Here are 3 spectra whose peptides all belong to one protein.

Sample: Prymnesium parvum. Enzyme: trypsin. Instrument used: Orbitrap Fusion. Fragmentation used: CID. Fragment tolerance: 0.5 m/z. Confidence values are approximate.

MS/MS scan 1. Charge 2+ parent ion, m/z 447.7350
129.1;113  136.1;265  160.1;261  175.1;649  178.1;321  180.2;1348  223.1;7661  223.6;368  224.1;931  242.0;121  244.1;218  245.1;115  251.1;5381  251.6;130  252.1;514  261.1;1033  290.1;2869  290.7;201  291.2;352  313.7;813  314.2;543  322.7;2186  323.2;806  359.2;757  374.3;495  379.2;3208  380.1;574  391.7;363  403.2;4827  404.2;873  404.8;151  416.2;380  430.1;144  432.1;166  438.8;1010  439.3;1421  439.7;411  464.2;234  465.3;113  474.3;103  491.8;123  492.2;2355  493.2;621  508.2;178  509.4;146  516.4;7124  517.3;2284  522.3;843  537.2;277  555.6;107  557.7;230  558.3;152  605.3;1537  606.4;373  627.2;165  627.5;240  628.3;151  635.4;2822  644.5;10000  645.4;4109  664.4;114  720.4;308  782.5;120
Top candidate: SYQILDR (confident, 99%)
Fragment assignments: 136.1 -> imm. Y, 175.1 -> y1, 223.1 -> a2, 251.1 -> b2, 290.1 -> y2, 313.7 -> y5-H2O++, 322.7 -> y5++, 379.2 -> b3, 380.1 -> b3 isotope, 403.2 -> y3, 438.8 -> precursor-H2O++, 492.2 -> b4, 493.2 -> b4 isotope, 516.4 -> y4, 517.3 -> y4 isotope, 605.3 -> b5, 606.4 -> b5 isotope, 644.5 -> y5, 645.4 -> y5 isotope, 720.4 -> b6

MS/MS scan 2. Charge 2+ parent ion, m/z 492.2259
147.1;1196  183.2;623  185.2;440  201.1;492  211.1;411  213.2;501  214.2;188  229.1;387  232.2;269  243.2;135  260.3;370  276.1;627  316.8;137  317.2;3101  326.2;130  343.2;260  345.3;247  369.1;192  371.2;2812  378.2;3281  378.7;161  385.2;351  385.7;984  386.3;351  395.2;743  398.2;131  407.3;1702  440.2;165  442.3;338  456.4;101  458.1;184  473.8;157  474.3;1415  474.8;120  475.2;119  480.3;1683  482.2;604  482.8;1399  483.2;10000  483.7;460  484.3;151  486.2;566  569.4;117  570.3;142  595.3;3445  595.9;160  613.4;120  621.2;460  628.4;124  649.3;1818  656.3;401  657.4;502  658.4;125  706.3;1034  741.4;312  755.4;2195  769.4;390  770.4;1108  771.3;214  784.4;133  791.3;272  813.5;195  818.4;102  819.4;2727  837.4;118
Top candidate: EVC(+57.02)DYGIK (confident, 99%)
Fragment assignments: 147.1 -> y1, 201.1 -> a2, 211.1 -> b2-H2O, 229.1 -> b2, 260.3 -> y2, 317.2 -> y3, 371.2 -> b3-H2O, 378.2 -> y6++, 480.3 -> y4, 483.2 -> precursor-H2O++, 486.2 -> b4-H2O, 595.3 -> y5, 649.3 -> b5-H2O, 706.3 -> b6-H2O, 755.4 -> y6, 819.4 -> b7-H2O

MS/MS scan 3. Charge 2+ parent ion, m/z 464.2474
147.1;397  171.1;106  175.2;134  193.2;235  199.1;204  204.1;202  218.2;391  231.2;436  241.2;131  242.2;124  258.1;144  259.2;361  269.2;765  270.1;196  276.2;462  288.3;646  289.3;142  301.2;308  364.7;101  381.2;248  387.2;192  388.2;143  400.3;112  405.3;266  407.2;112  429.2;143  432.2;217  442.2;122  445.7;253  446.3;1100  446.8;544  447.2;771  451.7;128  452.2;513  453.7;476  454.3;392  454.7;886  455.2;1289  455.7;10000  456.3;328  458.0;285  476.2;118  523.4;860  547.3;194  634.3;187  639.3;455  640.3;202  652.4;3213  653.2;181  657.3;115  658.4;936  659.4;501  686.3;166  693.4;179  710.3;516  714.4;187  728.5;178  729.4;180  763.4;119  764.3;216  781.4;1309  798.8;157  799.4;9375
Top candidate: KFEAAYAK (confident, 99%)
Fragment assignments: 147.1 -> y1, 218.2 -> y2, 259.2 -> b2-NH3, 276.2 -> b2, 381.2 -> y3, 405.3 -> b3, 452.2 -> y4, 455.2 -> precursor-H2O++, 523.4 -> y5, 652.4 -> y6, 710.3 -> b6, 764.3 -> b7-NH3, 781.4 -> b7, 799.4 -> y7

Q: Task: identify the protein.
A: Adenosylhomocysteinase (AB1Y20_002064, A0AB34J6W0).

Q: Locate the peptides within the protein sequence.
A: EVCDYGIK (135-142), SYQILDR (361-367), KFEAAYAK (545-552).

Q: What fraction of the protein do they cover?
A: They account for 23 of the protein's 882 residues (3%).